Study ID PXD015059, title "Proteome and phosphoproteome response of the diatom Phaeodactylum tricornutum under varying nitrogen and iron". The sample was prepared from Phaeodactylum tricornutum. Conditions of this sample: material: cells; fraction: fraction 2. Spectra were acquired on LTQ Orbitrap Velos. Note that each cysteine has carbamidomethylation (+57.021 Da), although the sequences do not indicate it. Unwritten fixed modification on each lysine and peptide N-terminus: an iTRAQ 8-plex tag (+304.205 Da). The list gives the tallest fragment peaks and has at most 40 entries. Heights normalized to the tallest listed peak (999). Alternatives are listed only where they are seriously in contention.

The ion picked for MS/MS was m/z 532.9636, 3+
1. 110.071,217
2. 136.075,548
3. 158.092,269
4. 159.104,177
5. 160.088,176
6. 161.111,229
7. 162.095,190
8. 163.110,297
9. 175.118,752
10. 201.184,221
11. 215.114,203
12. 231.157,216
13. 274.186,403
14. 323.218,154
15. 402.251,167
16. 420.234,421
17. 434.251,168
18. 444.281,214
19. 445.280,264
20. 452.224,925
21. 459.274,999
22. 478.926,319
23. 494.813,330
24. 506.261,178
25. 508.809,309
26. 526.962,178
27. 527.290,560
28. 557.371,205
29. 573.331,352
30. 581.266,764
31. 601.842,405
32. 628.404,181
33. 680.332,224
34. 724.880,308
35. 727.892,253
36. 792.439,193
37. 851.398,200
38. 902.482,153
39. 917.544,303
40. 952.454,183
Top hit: RLATGNVEGYGR
Probability correct: 99%
Mods: only the fixed ones; Calculated mass: 1595.8687 Da; Backbone bonds with an ion: 9 of 11; Order not shown by the fragments: L2-A3, Y10-G11
Explained peaks:
1. 110.071,217 ?
2. 136.075,548 imm(Y)
3. 158.092,269 y1-NH3
4. 159.104,177 ?
5. 160.088,176 ?
6. 161.111,229 ?
7. 162.095,190 ?
8. 163.110,297 ?
9. 175.118,752 y1
10. 201.184,221 ?
11. 215.114,203 y2-NH3
12. 231.157,216 b1++
13. 274.186,403 ?
14. 323.218,154 b3++
15. 402.251,167 b5++
16. 420.234,421 ?
17. 434.251,168 ?
18. 444.281,214 ?
19. 445.280,264 ?
20. 452.224,925 y4
21. 459.274,999 b6++
22. 478.926,319 ?
23. 494.813,330 ?
24. 506.261,178 ?
25. 508.809,309 b7++
26. 526.962,178 precursor-H2O+++
27. 527.290,560 precursor-NH3+++
28. 557.371,205 b2-NH3
29. 573.331,352 b8++
30. 581.266,764 y5
31. 601.842,405 b9++
32. 628.404,181 b3-NH3
33. 680.332,224 y6
34. 724.880,308 ?
35. 727.892,253 ?
36. 792.439,193 ?
37. 851.398,200 y8
38. 902.482,153 ?
39. 917.544,303 b6
40. 952.454,183 y9